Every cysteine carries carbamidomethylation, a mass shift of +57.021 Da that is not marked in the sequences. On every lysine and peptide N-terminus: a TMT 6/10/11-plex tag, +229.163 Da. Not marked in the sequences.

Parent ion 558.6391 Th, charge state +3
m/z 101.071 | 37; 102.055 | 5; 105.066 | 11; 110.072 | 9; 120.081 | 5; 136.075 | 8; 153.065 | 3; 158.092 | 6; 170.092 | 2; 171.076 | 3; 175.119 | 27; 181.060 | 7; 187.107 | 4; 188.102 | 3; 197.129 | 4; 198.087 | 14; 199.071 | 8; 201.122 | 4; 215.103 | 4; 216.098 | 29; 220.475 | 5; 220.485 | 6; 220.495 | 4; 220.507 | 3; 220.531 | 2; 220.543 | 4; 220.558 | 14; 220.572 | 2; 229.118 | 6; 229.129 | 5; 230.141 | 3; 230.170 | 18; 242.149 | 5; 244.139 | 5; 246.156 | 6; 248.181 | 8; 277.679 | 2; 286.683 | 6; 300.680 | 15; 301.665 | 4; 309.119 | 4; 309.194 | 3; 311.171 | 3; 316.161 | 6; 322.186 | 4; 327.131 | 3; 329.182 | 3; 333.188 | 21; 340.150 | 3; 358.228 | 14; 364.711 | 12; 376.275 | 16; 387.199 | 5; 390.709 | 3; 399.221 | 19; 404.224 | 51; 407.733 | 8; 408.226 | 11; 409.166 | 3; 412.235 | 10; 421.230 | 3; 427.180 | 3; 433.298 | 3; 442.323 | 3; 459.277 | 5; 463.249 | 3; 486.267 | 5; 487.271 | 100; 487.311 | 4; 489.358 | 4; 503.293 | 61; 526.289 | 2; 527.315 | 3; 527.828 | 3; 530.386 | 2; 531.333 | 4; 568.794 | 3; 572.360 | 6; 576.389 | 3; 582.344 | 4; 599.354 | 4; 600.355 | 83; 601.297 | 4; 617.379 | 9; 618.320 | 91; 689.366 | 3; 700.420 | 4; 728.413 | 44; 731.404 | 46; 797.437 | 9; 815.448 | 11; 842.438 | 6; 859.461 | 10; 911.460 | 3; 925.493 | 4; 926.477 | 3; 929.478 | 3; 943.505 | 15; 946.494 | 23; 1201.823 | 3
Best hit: QELQSQLDVASAR
Certainty: confident, 99%
Elemental formula: C67[13C]4H121N20[15N]O25
Mass error: +0.5 ppm
Explained intensity: 74%
Precursor neutral mass: 1672.895 Da
Fragment ions:
* 175.119 = y1
* 246.156 = y2
* 333.188 = y3
* 404.224 = y4
* 503.293 = y5
* 618.320 = y6
* 731.404 = y7
* 859.461 = y8
* 946.494 = y9
* 358.228 = b1
* 487.271 = b2
* 600.355 = b3
* 728.413 = b4
* 815.448 = b5
* 943.505 = b6
* 158.092 = y1-NH3
* 229.129 = y2-NH3
* 316.161 = y3-NH3
* 387.199 = y4-NH3
* 486.267 = y5-NH3
* 601.297 = y6-NH3
* 842.438 = y8-NH3
* 421.230 = y8-H2O^2
* 582.344 = b3-H2O
* 797.437 = b5-H2O
* 925.493 = b6-H2O
* 926.477 = b6-NH3
* 459.277 = a2
* 572.360 = a3
* 700.420 = a4
* 187.107 = int DV-CO
* 188.102 = int QS-CO
* 198.087 = int QS-H2O
* 201.122 = int LD-CO
* 215.103 = int DV
* 216.098 = int QS
* 229.118 = int LD
* 242.149 = int LQ
* 311.171 = int LQS-H2O
* 329.182 = int LQS
* 399.221 = int LDVA
* 101.071 = Imm-Q
* 102.055 = Imm-E
* 230.170 = tag ion

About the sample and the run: Source organism: Oceanidesulfovibrio marinus. A sulfate-reducing bacterium isolated from deep-sea cold seep sediment was grown in sulfate-reducing medium with different added sulfur sources (sulfate, thiosulfate, sulfite, sulfide) or incubated in situ at a cold seep versus the laboratory, and its proteome was compared by TMT-labelled quantitative proteomics. The runs are high-pH reverse-phase fractions of a pooled TMT-labelled peptide mixture. The sample: run type: fraction series; strain: CS1; material: cells. Digestion: trypsin. MS2 spectra: HCD, acquired on Q Exactive Plus.